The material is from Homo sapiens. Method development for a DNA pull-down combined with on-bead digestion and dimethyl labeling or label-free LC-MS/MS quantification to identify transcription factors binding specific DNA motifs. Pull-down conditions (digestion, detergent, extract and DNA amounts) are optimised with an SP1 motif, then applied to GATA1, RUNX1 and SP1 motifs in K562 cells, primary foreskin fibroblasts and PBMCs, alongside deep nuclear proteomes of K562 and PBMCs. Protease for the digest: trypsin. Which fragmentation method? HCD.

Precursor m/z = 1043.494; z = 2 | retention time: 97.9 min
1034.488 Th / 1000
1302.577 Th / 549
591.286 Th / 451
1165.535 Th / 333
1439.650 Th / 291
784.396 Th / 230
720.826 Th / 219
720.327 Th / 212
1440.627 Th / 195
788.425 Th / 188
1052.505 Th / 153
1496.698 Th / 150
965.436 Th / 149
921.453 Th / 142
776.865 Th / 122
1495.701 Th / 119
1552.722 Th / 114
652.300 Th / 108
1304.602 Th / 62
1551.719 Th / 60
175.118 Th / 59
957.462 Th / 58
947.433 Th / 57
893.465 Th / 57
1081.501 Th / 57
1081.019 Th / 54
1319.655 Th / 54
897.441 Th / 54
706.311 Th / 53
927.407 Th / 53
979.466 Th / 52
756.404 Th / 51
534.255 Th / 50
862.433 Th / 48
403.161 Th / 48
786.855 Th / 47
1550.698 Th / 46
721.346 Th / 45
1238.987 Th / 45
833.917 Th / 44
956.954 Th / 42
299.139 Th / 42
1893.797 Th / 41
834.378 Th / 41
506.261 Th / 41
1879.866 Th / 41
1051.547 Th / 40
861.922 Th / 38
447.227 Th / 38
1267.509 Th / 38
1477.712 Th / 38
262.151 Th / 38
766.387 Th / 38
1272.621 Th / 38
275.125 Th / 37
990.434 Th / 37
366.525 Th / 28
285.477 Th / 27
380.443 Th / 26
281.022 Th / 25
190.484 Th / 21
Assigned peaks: 175.12 y(1)+, 262.15 y(2)+, 275.13 internal-HH, 403.16 b(4)-H2O+, 447.23 y(4)+, 506.26 a(5)+, 534.26 b(5)+, 591.29 y(6)+, 706.31 y(7)+, 720.33 y(13)++, 720.83 y(13)++ isotope, 756.40 a(7)+, 766.39 b(7)-H2O+, 776.87 y(14)++, 784.40 b(7)+, 834.38 y(8)+, 861.92 y(16)++, 893.47 a(8)+, 897.44 y(17)++, 921.45 b(8)+, 947.43 b(18)-H2O++, 1034.49 y(10)+, 1052.51 b(9)+, 1165.54 y(11)+, 1302.58 y(12)+, 1439.65 y(13)+, 1477.71 b(13)-H2O+, 1495.70 b(13)+, 1496.70 b(13)+ isotope, 1552.72 y(14)+
Proposed sequence: EYAGLLHHMSLQDSGGQSR
Posterior probability: 99%
Molecular formula: C87H136N28O30S
Calculated mass: 2084.9698 Da
Bonds covered: 13 of 18
Species: Homo sapiens
Precursor neutral mass: 2084.973 Da